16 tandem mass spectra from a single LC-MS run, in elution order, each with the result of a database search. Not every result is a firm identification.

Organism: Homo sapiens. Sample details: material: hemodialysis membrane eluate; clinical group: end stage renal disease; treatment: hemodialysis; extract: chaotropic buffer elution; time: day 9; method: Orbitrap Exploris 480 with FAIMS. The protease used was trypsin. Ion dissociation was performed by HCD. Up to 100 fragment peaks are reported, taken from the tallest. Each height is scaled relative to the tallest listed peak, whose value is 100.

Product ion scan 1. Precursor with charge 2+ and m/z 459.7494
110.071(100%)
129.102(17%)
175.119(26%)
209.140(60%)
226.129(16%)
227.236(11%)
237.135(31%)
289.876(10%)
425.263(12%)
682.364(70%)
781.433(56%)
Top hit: HVQELHR (0.95)
Bonds covered: 4 of 6
Protein's organism: Homo sapiens
Measured neutral mass: 917.484 Da
Explained peaks:
* 110.071 = Imm-H
* 682.364 = y5+
* 209.140 = a2+
* 781.433 = y6+
* 237.135 = b2+
* 175.119 = y1+
* 425.263 = y3+

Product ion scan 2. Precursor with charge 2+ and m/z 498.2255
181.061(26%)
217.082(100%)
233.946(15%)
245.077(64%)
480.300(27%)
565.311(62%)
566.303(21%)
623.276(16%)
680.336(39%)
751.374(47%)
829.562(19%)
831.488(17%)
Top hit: DEADFRDK (0.90)
Bonds covered: 3 of 7
Protein's organism: Homo sapiens
Measured neutral mass: 994.436 Da
Explained peaks:
* 217.082 = a2+
* 245.077 = b2+
* 565.311 = y4+
* 751.374 = y6+
* 680.336 = y5+

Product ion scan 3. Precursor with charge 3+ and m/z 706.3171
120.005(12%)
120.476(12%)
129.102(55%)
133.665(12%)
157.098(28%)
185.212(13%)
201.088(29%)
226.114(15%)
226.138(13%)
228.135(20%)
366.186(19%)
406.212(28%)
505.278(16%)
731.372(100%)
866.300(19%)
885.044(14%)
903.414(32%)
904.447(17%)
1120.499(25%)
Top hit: GVAEQQQQQGC(+57.02)GDPEVMQK (0.90)
Bonds covered: 6 of 18
Protein's organism: Homo sapiens
Measured neutral mass: 2115.929 Da
Explained peaks:
* 731.372 = y6+
* 129.102 = a2+
* 903.414 = y8+
* 201.088 = int AE
* 406.212 = y3+
* 157.098 = b2+
* 228.135 = b3+
* 366.186 = y6++
* 505.278 = y4+

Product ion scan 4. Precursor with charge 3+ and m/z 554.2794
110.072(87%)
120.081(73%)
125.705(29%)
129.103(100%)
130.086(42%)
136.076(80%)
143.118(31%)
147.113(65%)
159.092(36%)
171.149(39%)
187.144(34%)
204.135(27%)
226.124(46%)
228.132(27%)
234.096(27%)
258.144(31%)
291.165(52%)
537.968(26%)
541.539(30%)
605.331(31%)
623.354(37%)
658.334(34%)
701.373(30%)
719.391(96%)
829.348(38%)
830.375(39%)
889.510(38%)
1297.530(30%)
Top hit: GTHGSFANGINWKSGK (0.90)
Bonds covered: 6 of 15
Protein's organism: Homo sapiens
Measured neutral mass: 1659.816 Da
Explained peaks:
* 129.103 = y1-H2O+
* 719.391 = y6+
* 110.072 = Imm-H
* 120.081 = Imm-F
* 147.113 = y1+
* 291.165 = y3+
* 130.086 = y1-NH3+
* 829.348 = b9+
* 159.092 = Imm-W
* 605.331 = y5+
* 701.373 = y6-H2O+
* 204.135 = y2+

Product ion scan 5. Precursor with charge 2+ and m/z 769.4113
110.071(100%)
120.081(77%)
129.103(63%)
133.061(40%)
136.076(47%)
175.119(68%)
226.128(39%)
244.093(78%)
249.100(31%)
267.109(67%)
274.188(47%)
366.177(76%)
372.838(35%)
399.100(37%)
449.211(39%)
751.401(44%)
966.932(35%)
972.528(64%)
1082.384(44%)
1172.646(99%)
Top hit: EHVTVYLGLHDVR (0.90)
Bonds covered: 5 of 12
Protein's organism: Homo sapiens
Measured neutral mass: 1536.808 Da
Explained peaks:
* 110.071 = Imm-H
* 1172.646 = y10+
* 366.177 = b3+
* 175.119 = y1+
* 267.109 = b2+
* 972.528 = y8+
* 274.188 = y2+
* 136.076 = Imm-Y
* 449.211 = b4-H2O+
* 249.100 = b2-H2O+

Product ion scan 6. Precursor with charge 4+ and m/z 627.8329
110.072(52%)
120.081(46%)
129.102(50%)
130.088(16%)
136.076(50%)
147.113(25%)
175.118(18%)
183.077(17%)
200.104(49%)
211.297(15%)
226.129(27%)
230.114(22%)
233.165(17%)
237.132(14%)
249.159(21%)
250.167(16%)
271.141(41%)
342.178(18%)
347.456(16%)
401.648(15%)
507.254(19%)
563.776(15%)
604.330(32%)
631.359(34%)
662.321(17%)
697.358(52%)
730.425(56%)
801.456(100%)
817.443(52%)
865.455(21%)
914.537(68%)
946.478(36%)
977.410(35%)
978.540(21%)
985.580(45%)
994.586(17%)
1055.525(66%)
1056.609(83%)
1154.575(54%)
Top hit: SPRPTSAPAITQGQVAEGGVLDASAK (0.90)
Bonds covered: 7 of 25
Protein's organism: Homo sapiens
Measured neutral mass: 2507.302 Da
Explained peaks:
* 817.443 = y9+
* 697.358 = b7+
* 129.102 = y1-H2O+
* 946.478 = y10+
* 604.330 = y6+
* 147.113 = y1+
* 865.455 = b9+
* 978.540 = b10+
* 130.088 = y1-NH3+
Probable co-eluting peptide: AQAALAVNISAAR/2 at m/z 628.36, with y1+ 175.118, b2+ 200.104, b3+ 271.141, b4+ 342.178, y7+ 730.425, y8+ 801.456, y9+ 914.537, y10+ 985.580, y11+ 1056.609

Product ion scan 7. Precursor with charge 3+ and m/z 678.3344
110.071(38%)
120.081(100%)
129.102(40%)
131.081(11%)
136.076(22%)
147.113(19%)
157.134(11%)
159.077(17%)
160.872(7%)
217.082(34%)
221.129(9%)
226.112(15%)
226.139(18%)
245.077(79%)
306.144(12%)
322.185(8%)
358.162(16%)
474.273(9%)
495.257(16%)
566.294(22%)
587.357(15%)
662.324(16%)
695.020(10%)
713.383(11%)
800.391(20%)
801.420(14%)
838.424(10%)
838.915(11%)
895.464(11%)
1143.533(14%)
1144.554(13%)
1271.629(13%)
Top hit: DELFGTVKDDLSFAGYQK (0.90)
Bonds covered: 8 of 17
Protein's organism: Homo sapiens
Measured neutral mass: 2031.981 Da
Explained peaks:
* 120.081 = Imm-F
* 245.077 = b2+
* 129.102 = y1-H2O+
* 217.082 = a2+
* 136.076 = Imm-Y
* 566.294 = y5+
* 800.391 = y7+
* 147.113 = y1+
* 159.077 = int GT
* 495.257 = y4+
* 358.162 = b3+
* 1143.533 = y10+
* 1271.629 = y11+
* 306.144 = int FGT
* 131.081 = int GT-CO
* 895.464 = y8-H2O+
* 838.424 = y15++

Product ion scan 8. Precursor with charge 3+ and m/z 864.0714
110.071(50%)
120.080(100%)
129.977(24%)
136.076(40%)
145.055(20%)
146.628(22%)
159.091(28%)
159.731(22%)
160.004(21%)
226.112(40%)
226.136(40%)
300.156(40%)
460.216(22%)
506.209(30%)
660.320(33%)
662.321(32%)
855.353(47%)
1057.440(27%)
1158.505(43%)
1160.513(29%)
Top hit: EGLLHSSHISEELTTTTEMMMGR (0.60); or another sequence or form (0.40)
Measured neutral mass: 2589.192 Da
Explained peaks:
* 110.071 = Imm-H
* 855.353 = y7+
* 1158.505 = y10+
* 300.156 = b3+
* 660.320 = b12++
* 1057.440 = y9+

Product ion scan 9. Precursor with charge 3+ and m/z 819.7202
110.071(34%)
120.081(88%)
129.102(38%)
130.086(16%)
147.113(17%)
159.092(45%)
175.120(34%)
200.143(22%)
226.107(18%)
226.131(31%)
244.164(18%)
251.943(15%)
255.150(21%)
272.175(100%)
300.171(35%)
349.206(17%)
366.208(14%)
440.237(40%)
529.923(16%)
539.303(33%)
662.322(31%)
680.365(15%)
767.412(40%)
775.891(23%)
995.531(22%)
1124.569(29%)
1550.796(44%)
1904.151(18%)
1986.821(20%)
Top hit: WLAEM(+15.99)EMPDTLEDLEVVQHR (0.60); or WLAEMEM(+15.99)PDTLEDLEVVQHR (0.25)
The peaks do not settle the modification site.
Protein's organism: Homo sapiens
Measured neutral mass: 2456.139 Da
Explained peaks for the leading candidate:
* 272.175 = a2+
* 159.092 = Imm-W
* 1550.796 = y13+
* 767.412 = y6+
* 440.237 = y3+
* 300.171 = b2+
* 110.071 = Imm-H
* 175.120 = y1+
* 539.303 = y4+
* 1124.569 = y9+
* 775.891 = y13++
* 995.531 = y8+

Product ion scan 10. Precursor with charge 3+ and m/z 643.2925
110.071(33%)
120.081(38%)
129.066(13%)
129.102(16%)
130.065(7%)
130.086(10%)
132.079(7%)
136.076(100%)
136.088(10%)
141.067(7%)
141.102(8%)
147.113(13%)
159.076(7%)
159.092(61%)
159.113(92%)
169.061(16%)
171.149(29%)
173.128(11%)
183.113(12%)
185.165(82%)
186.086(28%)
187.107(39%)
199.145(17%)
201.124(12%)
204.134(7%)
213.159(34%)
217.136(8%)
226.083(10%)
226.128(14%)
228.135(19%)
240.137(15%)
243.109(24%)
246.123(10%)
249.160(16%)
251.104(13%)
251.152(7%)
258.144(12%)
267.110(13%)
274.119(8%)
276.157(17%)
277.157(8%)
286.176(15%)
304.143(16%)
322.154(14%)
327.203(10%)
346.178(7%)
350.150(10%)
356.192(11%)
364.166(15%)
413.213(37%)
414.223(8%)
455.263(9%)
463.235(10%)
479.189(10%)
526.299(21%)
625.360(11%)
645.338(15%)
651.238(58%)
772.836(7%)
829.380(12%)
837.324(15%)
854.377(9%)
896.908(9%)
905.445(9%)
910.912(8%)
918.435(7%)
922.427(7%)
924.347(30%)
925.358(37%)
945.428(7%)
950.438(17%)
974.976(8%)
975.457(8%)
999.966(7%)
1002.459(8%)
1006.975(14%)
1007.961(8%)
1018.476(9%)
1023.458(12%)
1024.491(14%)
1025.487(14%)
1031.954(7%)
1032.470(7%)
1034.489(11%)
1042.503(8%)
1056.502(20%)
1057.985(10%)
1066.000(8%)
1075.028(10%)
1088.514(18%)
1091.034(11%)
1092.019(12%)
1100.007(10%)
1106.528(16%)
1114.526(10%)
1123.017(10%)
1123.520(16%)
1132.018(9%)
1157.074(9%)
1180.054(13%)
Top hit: GQWYLVGTVSWGDDC(+57.02)GK (0.99)
Bonds covered: 9 of 16
Protein's organism: Homo sapiens
Measured neutral mass: 1926.856 Da
Explained peaks:
* 136.076 = Imm-Y
* 159.092 = Imm-W
* 651.238 = y6+
* 187.107 = y2-NH3+
* 924.347 = y8+
* 186.086 = b2+
* 129.102 = y1-H2O+
* 169.061 = b2-NH3+
* 837.324 = y7+
* 364.166 = y3+
* 147.113 = y1+
* 258.144 = int VGT
* 463.235 = int WYL
* 130.086 = y1-NH3+
* 479.189 = y4+
* 905.445 = b8+
* 204.134 = y2+

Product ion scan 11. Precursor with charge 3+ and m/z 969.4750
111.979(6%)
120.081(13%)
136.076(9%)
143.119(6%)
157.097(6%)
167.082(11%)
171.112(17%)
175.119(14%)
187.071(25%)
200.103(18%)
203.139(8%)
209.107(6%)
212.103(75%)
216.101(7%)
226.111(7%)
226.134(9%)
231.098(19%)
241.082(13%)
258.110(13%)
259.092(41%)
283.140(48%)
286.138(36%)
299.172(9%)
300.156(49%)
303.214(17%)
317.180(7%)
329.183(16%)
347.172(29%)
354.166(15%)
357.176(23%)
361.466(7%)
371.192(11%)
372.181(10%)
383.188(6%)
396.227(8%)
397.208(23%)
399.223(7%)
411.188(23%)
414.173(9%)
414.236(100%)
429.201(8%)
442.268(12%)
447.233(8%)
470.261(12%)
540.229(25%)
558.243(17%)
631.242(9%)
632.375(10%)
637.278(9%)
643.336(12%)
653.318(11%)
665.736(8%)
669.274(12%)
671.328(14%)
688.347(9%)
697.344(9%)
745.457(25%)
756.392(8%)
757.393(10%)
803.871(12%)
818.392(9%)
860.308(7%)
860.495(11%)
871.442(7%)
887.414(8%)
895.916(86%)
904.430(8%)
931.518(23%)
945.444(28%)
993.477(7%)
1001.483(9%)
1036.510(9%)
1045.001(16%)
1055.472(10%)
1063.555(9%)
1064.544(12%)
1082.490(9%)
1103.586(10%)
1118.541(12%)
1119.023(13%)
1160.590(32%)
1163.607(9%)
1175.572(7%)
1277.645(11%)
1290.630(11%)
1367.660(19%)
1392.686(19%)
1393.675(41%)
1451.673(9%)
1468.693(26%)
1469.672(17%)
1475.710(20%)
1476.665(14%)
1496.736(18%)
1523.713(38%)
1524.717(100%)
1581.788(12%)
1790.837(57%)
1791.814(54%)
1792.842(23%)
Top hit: EELGELFAQVPSMGEEGGDADLSIEKR (0.90)
Bonds covered: 18 of 26
Protein's organism: Homo sapiens
Measured neutral mass: 2905.403 Da
Explained peaks:
* 895.916 = y17++
* 1790.837 = y17+
* 300.156 = int ELG
* 259.092 = b2+
* 1160.590 = y11+
* 347.172 = int FAQ
* 945.444 = y18++
* 540.229 = b5-H2O+
* 745.457 = y6+
* 411.188 = b4-H2O+
* 931.518 = y8+
* 1475.710 = y14+
* 231.098 = a2+
* 303.214 = y2+
* 558.243 = b5+
* 1045.001 = y20++
* 354.166 = b3-H2O+
* 671.328 = b6+
* 175.119 = y1+
* 120.081 = Imm-F
* 241.082 = b2-H2O+
* 803.871 = y15++
* 643.336 = a6+
* 1118.541 = y21++
* 653.318 = b6-H2O+
* 860.495 = y7+
* 372.181 = b3+
* 1103.586 = y10+
* 632.375 = y5+
* 299.172 = int AQV
* 631.242 = int PSMGEE
* 818.392 = b7+
* 887.414 = y17-NH3++
* 429.201 = b4+
* 396.227 = int AQVP

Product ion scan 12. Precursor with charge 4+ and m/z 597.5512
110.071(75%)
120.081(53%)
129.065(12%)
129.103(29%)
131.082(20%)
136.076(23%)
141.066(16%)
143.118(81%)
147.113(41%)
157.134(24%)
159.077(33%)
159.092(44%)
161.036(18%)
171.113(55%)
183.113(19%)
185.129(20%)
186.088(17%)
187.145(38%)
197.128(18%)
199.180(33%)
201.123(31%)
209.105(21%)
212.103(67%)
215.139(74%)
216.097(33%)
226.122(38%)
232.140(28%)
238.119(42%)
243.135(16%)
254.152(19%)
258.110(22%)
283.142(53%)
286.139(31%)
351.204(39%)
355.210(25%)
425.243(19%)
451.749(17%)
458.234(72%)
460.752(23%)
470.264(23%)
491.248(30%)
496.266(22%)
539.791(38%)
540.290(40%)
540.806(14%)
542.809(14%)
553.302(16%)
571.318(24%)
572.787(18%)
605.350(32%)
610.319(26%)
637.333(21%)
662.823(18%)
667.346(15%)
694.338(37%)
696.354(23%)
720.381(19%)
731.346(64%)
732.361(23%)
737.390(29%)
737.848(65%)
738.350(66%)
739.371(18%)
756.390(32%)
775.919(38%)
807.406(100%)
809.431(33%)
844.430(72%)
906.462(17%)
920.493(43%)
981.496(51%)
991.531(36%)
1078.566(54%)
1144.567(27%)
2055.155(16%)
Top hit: ELLSQGATLSGWYHLC(+57.02)LPEGR (0.99)
Bonds covered: 10 of 20
Protein's organism: Homo sapiens
Measured neutral mass: 2386.176 Da
Explained peaks:
* 110.071 = Imm-H
* 215.139 = a2+
* 844.430 = y7+
* 458.234 = y4+
* 738.350 = y12++ M+1
* 737.848 = y12++
* 731.346 = y6+
* 981.496 = y8+
* 159.092 = Imm-W
* 694.338 = y11++
* 491.248 = y8++
* 232.140 = y2+
* 1144.567 = y9+
* 610.319 = b6-H2O+
* 571.318 = b5+
* 136.076 = Imm-Y
* 425.243 = b4-H2O+
* 572.787 = y9++
* 553.302 = b5-H2O+
* 243.135 = b2+

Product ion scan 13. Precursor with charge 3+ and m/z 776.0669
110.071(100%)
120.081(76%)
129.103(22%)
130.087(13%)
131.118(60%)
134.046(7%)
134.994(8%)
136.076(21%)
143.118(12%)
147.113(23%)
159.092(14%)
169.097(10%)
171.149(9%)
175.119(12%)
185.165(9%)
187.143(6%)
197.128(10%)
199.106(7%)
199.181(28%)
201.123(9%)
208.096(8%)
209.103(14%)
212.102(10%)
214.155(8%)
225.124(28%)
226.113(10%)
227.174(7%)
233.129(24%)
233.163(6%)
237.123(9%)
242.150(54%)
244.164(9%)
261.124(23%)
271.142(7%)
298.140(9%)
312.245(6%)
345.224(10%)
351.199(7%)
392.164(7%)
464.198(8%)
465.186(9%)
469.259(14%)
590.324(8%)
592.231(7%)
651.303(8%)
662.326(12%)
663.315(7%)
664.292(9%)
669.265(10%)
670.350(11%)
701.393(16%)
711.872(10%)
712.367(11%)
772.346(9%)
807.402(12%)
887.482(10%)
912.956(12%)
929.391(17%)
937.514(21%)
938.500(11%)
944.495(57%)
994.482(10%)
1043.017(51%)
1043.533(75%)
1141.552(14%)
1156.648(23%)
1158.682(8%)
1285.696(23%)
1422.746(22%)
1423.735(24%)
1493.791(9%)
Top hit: LQPYMAEAHELVGWNLEGLR (0.90)
Bonds covered: 12 of 19
Protein's organism: Homo sapiens
Measured neutral mass: 2325.179 Da
Explained peaks:
* 110.071 = Imm-H
* 944.495 = y8+
* 242.150 = b2+
* 1043.017 = y18++
* 225.124 = b2-NH3+
* 1156.648 = y10+
* 1285.696 = y11+
* 1422.746 = y12+
* 136.076 = Imm-Y
* 701.393 = y6+
* 159.092 = Imm-W
* 175.119 = y1+
* 912.956 = y16++
* 712.367 = y12++ M+1
* 345.224 = y3+
* 887.482 = y7+
* 994.482 = y17++
* 711.872 = y12++
* 1493.791 = y13+
* 214.155 = a2+
* 392.164 = int PYM
* 351.199 = y6++

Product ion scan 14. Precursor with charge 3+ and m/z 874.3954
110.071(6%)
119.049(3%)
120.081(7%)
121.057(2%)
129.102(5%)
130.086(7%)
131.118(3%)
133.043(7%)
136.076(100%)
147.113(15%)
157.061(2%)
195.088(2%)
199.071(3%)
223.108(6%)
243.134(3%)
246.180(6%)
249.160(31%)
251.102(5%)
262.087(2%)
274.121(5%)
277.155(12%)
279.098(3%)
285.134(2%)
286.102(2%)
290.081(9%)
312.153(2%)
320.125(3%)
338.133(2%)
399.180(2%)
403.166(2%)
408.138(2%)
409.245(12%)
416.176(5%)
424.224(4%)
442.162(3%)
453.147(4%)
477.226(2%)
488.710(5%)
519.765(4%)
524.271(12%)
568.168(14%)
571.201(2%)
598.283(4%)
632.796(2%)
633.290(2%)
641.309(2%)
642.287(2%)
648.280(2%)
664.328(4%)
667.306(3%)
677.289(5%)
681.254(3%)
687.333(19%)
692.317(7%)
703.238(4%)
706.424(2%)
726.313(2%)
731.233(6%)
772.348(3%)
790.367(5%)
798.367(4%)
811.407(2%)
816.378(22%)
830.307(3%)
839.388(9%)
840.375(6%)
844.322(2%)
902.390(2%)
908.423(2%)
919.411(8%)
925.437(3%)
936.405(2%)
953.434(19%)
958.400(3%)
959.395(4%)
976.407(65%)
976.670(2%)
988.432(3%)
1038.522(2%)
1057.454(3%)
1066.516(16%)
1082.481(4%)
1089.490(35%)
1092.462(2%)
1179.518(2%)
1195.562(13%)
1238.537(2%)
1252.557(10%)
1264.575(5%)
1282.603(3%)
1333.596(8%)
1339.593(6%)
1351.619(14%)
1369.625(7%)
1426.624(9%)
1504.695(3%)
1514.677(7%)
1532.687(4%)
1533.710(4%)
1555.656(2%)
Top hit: LYFMHFNLESSYLC(+57.02)EYDYVK (0.99)
Bonds covered: 17 of 19
Protein's organism: Homo sapiens
Measured neutral mass: 2620.164 Da
Explained peaks:
* 136.076 = Imm-Y
* 976.407 = y7+
* 1089.490 = y8+
* 249.160 = a2+
* 816.378 = y6+
* 687.333 = y5+
* 953.434 = b7+
* 1066.516 = b8+
* 147.113 = y1+
* 1351.619 = b11-H2O+
* 568.168 = int C(+57.02)EYD
* 1195.562 = b9+
* 277.155 = b2+
* 409.245 = y3+
* 524.271 = y4+
* 1252.557 = y9+
* 1426.624 = y11+
* 290.081 = int C(+57.02)E
* 839.388 = b6+
* 133.043 = Imm-C(cam)
* 1514.677 = b12-H2O+
* 130.086 = y1-NH3+
* 692.317 = b5+
* 120.081 = Imm-F
* 1369.625 = b11+
* 246.180 = y2+
* 110.071 = Imm-H
* 223.108 = int SY-CO
* 1339.593 = y10+
* 274.121 = int LC(+57.02)
* 488.710 = y7++
* 416.176 = int FMH
* 1264.575 = b10-H2O+
* 129.102 = y1-H2O+
* 251.102 = int SY
* 664.328 = a5+
* 453.147 = int C(+57.02)EY
* 1532.687 = b12+
* 598.283 = b9++
* 424.224 = b3+
* 798.367 = y6-H2O+
* 442.162 = int YDY
* 1282.603 = b10+
* 320.125 = int SSY-H2O
* 958.400 = y7-H2O+
* 243.134 = int LE
* 925.437 = a7+
* 279.098 = int YD
* 1504.695 = a12+
* 403.166 = int LC(+57.02)E
* 285.134 = int HF
* 338.133 = int SSY
* 408.138 = int EYD
* 1555.656 = y12+
* 936.405 = b7-NH3+
* 399.180 = int HFN
* 1038.522 = a8+
* 262.087 = int C(+57.02)E-CO
* 632.796 = b10-H2O++
* 633.290 = b10-NH3++
* 477.226 = b7++
* 571.201 = int EYDY

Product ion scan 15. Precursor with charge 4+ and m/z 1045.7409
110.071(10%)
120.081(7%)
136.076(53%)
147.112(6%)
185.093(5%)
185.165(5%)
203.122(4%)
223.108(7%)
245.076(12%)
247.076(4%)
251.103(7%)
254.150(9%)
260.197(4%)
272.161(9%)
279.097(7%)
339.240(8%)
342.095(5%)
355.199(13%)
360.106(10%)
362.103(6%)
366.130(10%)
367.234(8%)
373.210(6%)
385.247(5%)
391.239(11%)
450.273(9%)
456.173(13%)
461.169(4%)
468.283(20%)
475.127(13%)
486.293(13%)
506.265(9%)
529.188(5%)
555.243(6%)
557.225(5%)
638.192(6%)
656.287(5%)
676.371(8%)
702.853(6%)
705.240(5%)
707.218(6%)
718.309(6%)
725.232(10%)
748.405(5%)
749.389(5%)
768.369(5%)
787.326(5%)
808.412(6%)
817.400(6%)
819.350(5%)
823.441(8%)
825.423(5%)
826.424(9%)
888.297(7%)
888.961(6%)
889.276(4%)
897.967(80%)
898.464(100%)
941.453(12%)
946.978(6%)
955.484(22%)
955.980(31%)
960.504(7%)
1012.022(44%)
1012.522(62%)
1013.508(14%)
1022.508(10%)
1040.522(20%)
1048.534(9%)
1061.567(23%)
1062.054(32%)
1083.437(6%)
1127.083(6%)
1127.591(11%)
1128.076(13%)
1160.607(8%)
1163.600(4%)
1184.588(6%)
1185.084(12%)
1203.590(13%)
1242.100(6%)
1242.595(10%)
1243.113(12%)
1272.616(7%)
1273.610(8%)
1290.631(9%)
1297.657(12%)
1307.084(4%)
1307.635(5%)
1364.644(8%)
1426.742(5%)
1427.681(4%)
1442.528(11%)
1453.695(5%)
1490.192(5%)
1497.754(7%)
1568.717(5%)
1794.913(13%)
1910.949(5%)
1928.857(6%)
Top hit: LGTITPDGADVYSYDEDDMVLDPSLAEHLSHFGIDMLK (0.99)
Bonds covered: 28 of 37
Protein's organism: Homo sapiens
Measured neutral mass: 4178.934 Da
Explained peaks:
* 898.464 = y16++ M+1
* 897.967 = y16++
* 1012.522 = y18++ M+1
* 136.076 = Imm-Y
* 1012.022 = y18++
* 955.980 = y17++ M+1
* 1061.567 = y19++
* 955.484 = y17++
* 1040.522 = b11+
* 468.283 = b5-H2O+
* 1203.590 = b12+
* 486.293 = b5+
* 456.173 = int PDGAD
* 1794.913 = y16+
* 245.076 = int DE
* 941.453 = b10+
* 1185.084 = y21++ M+1
* 1297.657 = y11+
* 391.239 = y3+
* 1127.591 = y20++ M+1
* 366.130 = int SYD
* 360.106 = int DED
* 110.071 = Imm-H
* 1022.508 = b11-H2O+
* 1242.595 = y22++ M+1
* 272.161 = b3+
* 1290.631 = b13+
* 254.150 = b3-H2O+
* 826.424 = b9+
* 506.265 = y4+
* 1160.607 = y10+
* 823.441 = y7+
* 1273.610 = b13-H2O+ M+1
* 676.371 = y6+
* 367.234 = b4-H2O+
* 251.103 = int YS
* 1497.754 = y13+
* 1272.616 = b13-H2O+
* 120.081 = Imm-F
* 223.108 = int YS-CO
* 279.097 = int YD
* 960.504 = y8+
* 555.243 = int PDGADV
* 808.412 = b9-H2O+
* 362.103 = int DDM
* 888.961 = y16-H2O++
* 373.210 = int GTIT
* 1127.083 = y20++
* 147.112 = y1+
* 1242.100 = y22++
* 946.978 = y17-NH3++
* 1184.588 = y21++
* 385.247 = b4+
* 1453.695 = b14+
* 342.095 = int DED-H2O
* 1426.742 = y12+
* 749.389 = y13++
* 1568.717 = b15+
* 185.093 = int PS
* 260.197 = y2+
* 461.169 = int DDMV
* 247.076 = int DM

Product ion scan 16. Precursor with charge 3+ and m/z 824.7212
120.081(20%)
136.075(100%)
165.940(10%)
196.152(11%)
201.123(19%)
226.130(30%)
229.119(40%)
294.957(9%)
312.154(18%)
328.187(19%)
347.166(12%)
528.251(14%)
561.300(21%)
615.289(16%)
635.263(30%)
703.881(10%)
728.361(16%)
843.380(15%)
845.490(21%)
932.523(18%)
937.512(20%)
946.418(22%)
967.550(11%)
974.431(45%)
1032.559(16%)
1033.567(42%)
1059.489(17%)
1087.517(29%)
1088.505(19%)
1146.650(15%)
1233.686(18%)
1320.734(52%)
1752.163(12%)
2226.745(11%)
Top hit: QVEDYPVDIYYLMDLSYSMK (0.90)
Bonds covered: 9 of 19
Protein's organism: Homo sapiens
Measured neutral mass: 2471.142 Da
Explained peaks:
* 136.075 = Imm-Y
* 974.431 = y8+
* 635.263 = b5+
* 1087.517 = y9+
* 946.418 = b8+
* 328.187 = int VDI
* 312.154 = int PVD
* 1059.489 = b9+
* 728.361 = y6+
* 615.289 = y5+
* 843.380 = y7+
* 528.251 = y4+